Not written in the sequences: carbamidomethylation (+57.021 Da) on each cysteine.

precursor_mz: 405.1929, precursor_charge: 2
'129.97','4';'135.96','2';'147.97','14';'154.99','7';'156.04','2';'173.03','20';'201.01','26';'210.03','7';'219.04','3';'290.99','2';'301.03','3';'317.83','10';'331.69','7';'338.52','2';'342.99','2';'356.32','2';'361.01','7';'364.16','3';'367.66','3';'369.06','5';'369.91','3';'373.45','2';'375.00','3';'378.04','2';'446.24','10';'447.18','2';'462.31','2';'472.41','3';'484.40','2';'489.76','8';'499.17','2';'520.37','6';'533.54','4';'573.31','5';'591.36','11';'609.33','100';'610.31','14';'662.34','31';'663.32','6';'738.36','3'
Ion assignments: y1-H2O 129.97 | imm Y 135.96 | y1 147.97 | a2 173.03 | b2 201.01 | y2 219.04 | b3 364.16 | y4 446.24 | y4 M+1 447.18 | b4 520.37 | b5-H2O 573.31 | b5 591.36 | y5 609.33 | y5 M+1 610.31 | b6 662.34 | b6 M+1 663.32 | y6 738.36
Assignment: AEYRAAE (0.99)
Modifications: none; Source protein: Large ribosomal subunit protein uL30B (rpl702, P25457); Residues: 60-66; Organism: Schizosaccharomyces pombe; Neutral mass: 808.371 Da; Residues whose order the peaks leave open: none

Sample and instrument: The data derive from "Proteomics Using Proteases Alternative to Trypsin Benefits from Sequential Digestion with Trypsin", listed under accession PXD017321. The sample comes from Schizosaccharomyces pombe OY26. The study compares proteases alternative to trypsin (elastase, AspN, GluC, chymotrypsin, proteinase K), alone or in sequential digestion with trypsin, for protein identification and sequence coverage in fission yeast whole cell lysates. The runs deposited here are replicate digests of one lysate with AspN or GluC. Recorded for this sample: strain: oy26; material: whole cell lysate; extract: in-gel digest with GluC. For digestion, Glu-C was used. Spectra were acquired by CID fragmentation; the instrument was LTQ Orbitrap Elite. Low-resolution MS/MS; allow 0.5 m/z on fragment masses.